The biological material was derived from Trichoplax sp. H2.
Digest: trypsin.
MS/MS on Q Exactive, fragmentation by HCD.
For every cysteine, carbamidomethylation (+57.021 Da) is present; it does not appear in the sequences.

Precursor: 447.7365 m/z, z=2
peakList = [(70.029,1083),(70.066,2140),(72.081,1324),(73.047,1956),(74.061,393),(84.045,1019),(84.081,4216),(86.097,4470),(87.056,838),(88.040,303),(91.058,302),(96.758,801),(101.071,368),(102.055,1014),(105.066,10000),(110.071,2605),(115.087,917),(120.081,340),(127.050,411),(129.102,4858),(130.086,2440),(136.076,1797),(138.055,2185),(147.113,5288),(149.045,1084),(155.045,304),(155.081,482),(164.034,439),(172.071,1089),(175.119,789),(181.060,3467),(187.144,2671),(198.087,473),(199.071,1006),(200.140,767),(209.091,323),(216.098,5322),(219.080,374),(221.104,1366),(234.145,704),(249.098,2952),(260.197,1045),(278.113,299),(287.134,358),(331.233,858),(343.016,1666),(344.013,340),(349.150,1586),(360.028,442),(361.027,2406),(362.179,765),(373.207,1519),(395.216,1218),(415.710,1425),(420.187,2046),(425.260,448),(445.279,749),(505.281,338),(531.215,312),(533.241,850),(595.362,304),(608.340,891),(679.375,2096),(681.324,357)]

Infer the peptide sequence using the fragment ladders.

For the precursor at m/z 447.7365 in charge state 2+, the neutral mass is 893.458 Da.

y ions in order from the C-terminus, measured from water plus a proton (19.018):
y1 147.113: +128.095 = K
y2 260.197: +113.084 = L/I
y3 331.233: +71.036 = A
y4 445.279: +114.046 = N
y5 608.340: +163.061 = Y
y6 679.375: +71.035 = A
Going from the last y ion to the whole peptide (MH+): 215.09 = perhaps N + T, or Q + S (order unknown)

b ions, from the N-terminus, starting at a proton (1.007):
b2 216.098: +215.091 = perhaps N + T, or Q + S (order unknown)
b3 287.134: +71.036 = A

Reading, N- to C-terminus: [gap 215.091]AYNALK (unresolved stretches are given as masses). L is written for L/I.

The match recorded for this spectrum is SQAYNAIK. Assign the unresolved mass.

Gap 215.091 -> SQ (215.091)
Its calculated mass is 893.461 Da, and the precursor gives 893.458.

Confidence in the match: very strong
Marked peaks: 147.113 y1; 260.197 y2; 331.233 y3; 445.279 y4; 608.340 y5; 679.375 y6; 216.098 b2; 287.134 b3; 129.102 y1-H2O; 130.086 y1-NH3; 198.087 b2-H2O; 199.071 b2-NH3; 349.150 AYN internal; 420.187 AYNA internal; 84.045 imm Q-NH3; 84.081 imm K-NH3; 86.097 imm L/I; 87.056 imm N; 101.071 imm Q; 136.076 imm Y